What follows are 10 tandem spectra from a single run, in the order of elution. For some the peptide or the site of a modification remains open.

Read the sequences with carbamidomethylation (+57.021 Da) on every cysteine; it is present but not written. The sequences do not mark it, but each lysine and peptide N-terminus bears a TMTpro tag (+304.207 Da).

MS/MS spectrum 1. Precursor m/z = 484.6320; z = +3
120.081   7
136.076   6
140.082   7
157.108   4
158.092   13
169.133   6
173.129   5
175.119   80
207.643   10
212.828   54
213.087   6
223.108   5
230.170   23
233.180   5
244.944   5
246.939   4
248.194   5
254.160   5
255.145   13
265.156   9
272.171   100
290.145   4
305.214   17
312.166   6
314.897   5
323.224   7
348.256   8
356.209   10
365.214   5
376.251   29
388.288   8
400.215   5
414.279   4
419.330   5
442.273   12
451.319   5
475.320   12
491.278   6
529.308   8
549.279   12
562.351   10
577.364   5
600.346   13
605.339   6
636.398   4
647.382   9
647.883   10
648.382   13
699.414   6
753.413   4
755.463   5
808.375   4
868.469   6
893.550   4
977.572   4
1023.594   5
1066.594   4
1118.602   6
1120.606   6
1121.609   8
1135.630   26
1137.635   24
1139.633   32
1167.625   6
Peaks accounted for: 175.119 y1, 272.171 y2, 977.572 y6, 376.251 b1, 475.320 b2, 562.351 b3, 157.108 y1-H2O, 158.092 y1-NH3, 254.160 y2-H2O, 255.145 y2-NH3, 348.256 a1, 577.364 int. SGK, 305.214 intact tag
Leading candidate: AVSGKEPR
Reliability: medium, 70%
Close rivals: none found
Observed mass: 1450.874 Da

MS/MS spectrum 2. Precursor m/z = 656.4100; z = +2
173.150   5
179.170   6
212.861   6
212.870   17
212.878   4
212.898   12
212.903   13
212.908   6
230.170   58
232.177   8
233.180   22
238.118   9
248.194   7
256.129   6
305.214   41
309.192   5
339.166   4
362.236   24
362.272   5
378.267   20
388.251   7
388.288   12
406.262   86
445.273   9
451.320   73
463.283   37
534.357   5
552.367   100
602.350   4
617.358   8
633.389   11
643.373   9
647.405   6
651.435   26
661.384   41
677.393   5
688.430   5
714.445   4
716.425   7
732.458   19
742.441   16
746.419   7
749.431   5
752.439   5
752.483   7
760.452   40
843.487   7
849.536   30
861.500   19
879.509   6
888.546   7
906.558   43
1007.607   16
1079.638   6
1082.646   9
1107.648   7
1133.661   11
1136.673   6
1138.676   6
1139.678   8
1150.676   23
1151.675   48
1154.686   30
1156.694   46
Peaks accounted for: 451.320 y1, 552.367 y2, 651.435 y3, 752.483 y4, 849.536 y5, 906.558 y6, 406.262 b1, 463.283 b2, 661.384 b4, 760.452 b5, 861.500 b6, 534.357 y2-H2O, 888.546 y6-H2O, 445.273 b2-H2O, 643.373 b4-H2O, 742.441 b5-H2O, 843.487 b6-H2O, 378.267 a1, 633.389 a4, 732.458 a5, 647.405 prec-H2O++, 238.118 int. GPT-H2O, 256.129 int. GPT, 305.214 intact tag
Leading candidate: TGPTVTK
Reliability: fairly high, 95%
Close rivals: none found
Bonds covered: 6 of 6 | Protein: Translation initiation factor IF-3, mitochondrial (Mtif3, A0A8I5ZWK9) | Species: Rattus norvegicus | Observed mass: 1310.805 Da

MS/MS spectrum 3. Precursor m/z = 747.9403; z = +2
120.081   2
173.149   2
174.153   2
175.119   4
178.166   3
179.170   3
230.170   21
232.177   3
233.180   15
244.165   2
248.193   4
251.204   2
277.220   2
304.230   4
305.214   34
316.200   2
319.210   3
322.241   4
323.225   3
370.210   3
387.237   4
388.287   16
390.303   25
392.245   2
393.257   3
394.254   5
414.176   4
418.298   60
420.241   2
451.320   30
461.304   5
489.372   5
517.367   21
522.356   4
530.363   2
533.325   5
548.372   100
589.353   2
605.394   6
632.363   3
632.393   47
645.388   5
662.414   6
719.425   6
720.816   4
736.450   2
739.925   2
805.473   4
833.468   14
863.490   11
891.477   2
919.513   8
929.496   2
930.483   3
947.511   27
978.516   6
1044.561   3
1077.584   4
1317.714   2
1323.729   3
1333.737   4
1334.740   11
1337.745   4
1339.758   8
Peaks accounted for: 451.320 y1, 548.372 y2, 662.414 y3, 1077.584 y7, 418.298 b1, 719.425 b4, 833.468 b5, 947.511 b6, 1044.561 b7, 530.363 y2-H2O, 645.388 y3-NH3, 929.496 b6-H2O, 930.483 b6-NH3, 390.303 a1, 805.473 a5, 919.513 a6, 305.214 intact tag
Leading candidate: LEATNNPK
Reliability: medium, 65%
Close rivals: none found
Observed mass: 1493.866 Da

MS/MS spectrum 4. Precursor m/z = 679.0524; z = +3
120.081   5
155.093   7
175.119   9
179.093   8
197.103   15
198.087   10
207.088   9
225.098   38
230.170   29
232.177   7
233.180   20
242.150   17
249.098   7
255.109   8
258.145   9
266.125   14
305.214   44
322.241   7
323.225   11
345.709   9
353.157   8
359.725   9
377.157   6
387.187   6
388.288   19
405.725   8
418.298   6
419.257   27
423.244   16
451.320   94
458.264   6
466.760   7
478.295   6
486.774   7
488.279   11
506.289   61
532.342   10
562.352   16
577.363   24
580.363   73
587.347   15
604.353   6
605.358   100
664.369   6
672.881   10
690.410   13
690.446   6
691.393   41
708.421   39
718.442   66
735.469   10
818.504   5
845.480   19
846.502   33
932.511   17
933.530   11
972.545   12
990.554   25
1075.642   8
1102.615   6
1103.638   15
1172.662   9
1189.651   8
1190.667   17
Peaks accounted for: 451.320 y1, 580.363 y2, 708.421 y3, 845.480 y4, 423.244 y4++, 932.511 y5, 466.760 y5++, 1102.615 y7, 1189.651 y8, 419.257 b1, 506.289 b2, 605.358 b3, 718.442 b4, 846.502 b5, 933.530 b6, 990.554 b7, 1103.638 b8, 1190.667 b9, 664.369 b10++, 562.352 y2-H2O, 690.410 y3-H2O, 691.393 y3-NH3, 345.709 y3-H2O++, 488.279 b2-H2O, 587.347 b3-H2O, 972.545 b7-H2O, 1172.662 b9-H2O, 478.295 a2, 577.363 a3, 690.446 a4, 818.504 a5, 1075.642 a8, 197.103 int. SH-CO, 207.088 int. SH-H2O, 225.098 int. SH, 242.150 int. LQ, 258.145 int. SGL, 266.125 int. HQ, 353.157 int. SHQ, 305.214 intact tag
Leading candidate: NSVLQSGLSHQEK
Reliability: high, 99%
Close rivals: none found
Bonds covered: 12 of 12 | Protein: AMP deaminase 3 (Ampd3, O09178) | Species: Rattus norvegicus | Observed mass: 2034.135 Da

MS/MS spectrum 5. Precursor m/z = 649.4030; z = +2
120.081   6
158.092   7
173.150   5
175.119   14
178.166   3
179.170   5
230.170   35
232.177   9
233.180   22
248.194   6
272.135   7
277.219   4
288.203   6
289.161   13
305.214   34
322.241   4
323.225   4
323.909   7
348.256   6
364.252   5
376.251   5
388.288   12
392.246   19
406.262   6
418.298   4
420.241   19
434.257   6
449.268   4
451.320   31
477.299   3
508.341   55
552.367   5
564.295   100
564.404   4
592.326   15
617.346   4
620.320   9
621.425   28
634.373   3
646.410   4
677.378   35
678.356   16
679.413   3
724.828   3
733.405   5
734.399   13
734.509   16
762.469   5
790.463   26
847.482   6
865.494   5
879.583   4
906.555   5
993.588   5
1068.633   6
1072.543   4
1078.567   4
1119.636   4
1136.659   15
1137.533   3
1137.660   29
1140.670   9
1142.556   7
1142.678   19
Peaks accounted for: 451.320 y1, 508.341 y2, 621.425 y3, 734.509 y4, 906.555 y6, 392.246 b1, 449.268 b2, 564.295 b3, 677.378 b4, 790.463 b5, 847.482 b6, 364.252 a1, 762.469 a5, 305.214 intact tag
Leading candidate: SGDILGK
Reliability: fairly high, 90%
Close rivals: none found
Bonds covered: 6 of 6 | Observed mass: 1296.791 Da

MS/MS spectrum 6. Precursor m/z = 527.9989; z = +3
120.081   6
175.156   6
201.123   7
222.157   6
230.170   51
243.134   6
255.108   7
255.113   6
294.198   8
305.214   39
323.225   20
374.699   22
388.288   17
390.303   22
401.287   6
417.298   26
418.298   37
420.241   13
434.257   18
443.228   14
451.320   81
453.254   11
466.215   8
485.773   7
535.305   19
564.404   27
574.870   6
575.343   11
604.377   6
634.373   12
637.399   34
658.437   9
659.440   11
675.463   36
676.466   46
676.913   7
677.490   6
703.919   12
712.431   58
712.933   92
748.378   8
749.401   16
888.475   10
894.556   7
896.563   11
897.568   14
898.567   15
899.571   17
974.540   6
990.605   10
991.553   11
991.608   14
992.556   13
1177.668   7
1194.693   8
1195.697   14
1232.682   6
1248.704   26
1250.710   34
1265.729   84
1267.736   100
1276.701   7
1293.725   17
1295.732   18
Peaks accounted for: 451.320 y1, 564.404 y2, 677.490 y3, 417.298 y4++, 574.870 y7++, 434.257 b1, 535.305 b2, 634.373 b3, 749.401 b4, 453.254 b5++, 888.475 b5-NH3, 305.214 intact tag
Leading candidate: ETVDRLLK
Reliability: fairly high, 95%
Close rivals: none found
Bonds covered: 7 of 7 | Observed mass: 1580.975 Da

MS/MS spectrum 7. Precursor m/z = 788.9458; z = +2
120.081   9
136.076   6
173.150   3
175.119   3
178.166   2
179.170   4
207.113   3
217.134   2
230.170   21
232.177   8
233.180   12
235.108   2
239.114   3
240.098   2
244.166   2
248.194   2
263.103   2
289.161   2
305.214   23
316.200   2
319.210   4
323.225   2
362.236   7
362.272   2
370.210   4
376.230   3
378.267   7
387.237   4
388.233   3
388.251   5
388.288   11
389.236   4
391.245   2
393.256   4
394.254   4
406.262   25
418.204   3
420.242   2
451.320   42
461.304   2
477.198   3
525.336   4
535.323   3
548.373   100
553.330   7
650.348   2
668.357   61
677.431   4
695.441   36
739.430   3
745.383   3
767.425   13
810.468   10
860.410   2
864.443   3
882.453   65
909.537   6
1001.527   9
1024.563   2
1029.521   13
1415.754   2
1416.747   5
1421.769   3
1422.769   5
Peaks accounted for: 451.320 y1, 548.373 y2, 695.441 y3, 810.468 y4, 909.537 y5, 668.357 b3, 767.425 b4, 882.453 b5, 1029.521 b6, 677.431 y3-H2O, 650.348 b3-H2O, 864.443 b5-H2O, 406.262 a1, 739.430 a4, 1001.527 a6, 207.113 int. YA-CO, 235.108 int. YA, 263.103 int. DF, 120.081 F immonium, 136.076 Y immonium, 305.214 intact tag
Leading candidate: EYAVDFPK
Reliability: fairly high, 85%
Close rivals: none found
Bonds covered: 5 of 7 | Protein: Transmembrane protein 182 (LOC102554937, A0ABK0LDN9) | Species: Rattus norvegicus | Observed mass: 1575.877 Da

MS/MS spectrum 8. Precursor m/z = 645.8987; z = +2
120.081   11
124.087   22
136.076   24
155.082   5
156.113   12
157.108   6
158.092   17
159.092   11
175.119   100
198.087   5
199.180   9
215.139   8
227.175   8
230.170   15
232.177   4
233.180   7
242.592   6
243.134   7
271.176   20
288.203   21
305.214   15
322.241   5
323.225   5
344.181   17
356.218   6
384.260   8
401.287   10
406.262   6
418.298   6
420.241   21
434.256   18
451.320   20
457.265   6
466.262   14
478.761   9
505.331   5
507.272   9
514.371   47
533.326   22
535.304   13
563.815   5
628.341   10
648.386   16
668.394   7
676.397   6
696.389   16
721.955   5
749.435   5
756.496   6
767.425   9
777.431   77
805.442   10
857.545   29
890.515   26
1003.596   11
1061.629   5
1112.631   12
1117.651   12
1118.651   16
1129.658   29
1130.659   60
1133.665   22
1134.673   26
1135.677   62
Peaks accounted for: 175.119 y1, 288.203 y2, 401.287 y3, 514.371 y4, 756.496 y6, 857.545 y7, 434.256 b1, 535.304 b2, 648.386 b3, 777.431 b4, 890.515 b5, 1003.596 b6, 157.108 y1-H2O, 158.092 y1-NH3, 271.176 y2-NH3, 384.260 y3-NH3, 406.262 a1, 749.435 a4, 344.181 int. TLE, 356.218 int. LEI, 457.265 int. TLEI, 305.214 intact tag
Leading candidate: ETLEILLR
Reliability: fairly high, 95%
Close rivals: none found
Bonds covered: 7 of 7 | Observed mass: 1289.783 Da

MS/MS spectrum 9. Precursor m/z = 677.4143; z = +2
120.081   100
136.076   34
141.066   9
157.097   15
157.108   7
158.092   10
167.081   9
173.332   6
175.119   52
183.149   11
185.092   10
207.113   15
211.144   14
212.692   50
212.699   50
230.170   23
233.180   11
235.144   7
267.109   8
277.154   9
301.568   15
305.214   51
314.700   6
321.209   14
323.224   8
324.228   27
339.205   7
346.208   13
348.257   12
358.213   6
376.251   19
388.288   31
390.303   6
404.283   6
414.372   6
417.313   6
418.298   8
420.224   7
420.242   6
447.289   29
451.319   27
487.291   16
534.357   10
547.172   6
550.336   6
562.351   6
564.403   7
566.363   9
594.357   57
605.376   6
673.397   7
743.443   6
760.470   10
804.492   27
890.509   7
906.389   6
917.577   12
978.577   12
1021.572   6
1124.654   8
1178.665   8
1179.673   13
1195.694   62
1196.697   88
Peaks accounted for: 175.119 y1, 550.336 y4, 760.470 y6, 978.577 y8, 376.251 b1, 447.289 b2, 594.357 b3, 804.492 b5, 917.577 b6, 157.108 y1-H2O, 158.092 y1-NH3, 420.224 y3-NH3, 743.443 y6-NH3, 890.509 y7-NH3, 673.397 b4-H2O, 348.257 a1, 566.363 a3, 324.228 int. PLL, 358.213 int. FPL, 487.291 int. PLLY, 120.081 F immonium, 136.076 Y immonium, 305.214 intact tag
Leading candidate: AAFPLLYVR
Reliability: medium, 70%
Close rivals: none found
Observed mass: 1352.814 Da

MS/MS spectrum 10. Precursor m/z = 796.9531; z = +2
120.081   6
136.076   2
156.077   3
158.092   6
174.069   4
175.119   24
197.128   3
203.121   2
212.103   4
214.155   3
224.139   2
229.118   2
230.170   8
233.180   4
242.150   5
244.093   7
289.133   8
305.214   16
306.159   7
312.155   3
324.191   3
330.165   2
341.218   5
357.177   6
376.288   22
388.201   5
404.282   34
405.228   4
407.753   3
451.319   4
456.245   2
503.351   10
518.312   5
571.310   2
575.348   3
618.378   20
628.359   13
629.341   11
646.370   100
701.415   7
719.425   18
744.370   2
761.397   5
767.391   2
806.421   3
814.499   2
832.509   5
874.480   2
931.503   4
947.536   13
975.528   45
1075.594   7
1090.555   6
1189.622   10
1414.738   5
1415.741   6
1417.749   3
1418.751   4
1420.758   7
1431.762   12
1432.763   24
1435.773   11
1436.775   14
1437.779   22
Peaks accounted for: 175.119 y1, 306.159 y2, 405.228 y3, 518.312 y4, 646.370 y5, 761.397 y6, 874.480 y7, 975.528 y8, 1090.555 y9, 1189.622 y10, 404.282 b1, 503.351 b2, 618.378 b3, 719.425 b4, 832.509 b5, 947.536 b6, 1075.594 b7, 158.092 y1-NH3, 289.133 y2-NH3, 388.201 y3-NH3, 629.341 y5-NH3, 744.370 y6-NH3, 701.415 b4-H2O, 814.499 b5-H2O, 376.288 a1, 214.155 int. QL-CO, 229.118 int. ID, 242.150 int. QL, 244.093 int. DQ, 312.155 int. DTI-H2O, 330.165 int. DTI, 341.218 int. QLV, 357.177 int. IDQ, 456.245 int. DQLV, 305.214 intact tag
Leading candidate: VVDTIDQLVMR
Reliability: high, 99%
Close rivals: none found
Bonds covered: 10 of 10 | Protein: Splicing factor, arginine/serine-rich 14 (Predicted) (Sugp2, A6KA71) | Species: Rattus norvegicus | Observed mass: 1591.892 Da

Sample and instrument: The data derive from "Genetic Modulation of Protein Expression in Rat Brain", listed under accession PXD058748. The sample is from Rattus norvegicus. The digesting enzyme was trypsin. Acquired on Orbitrap Fusion with HCD.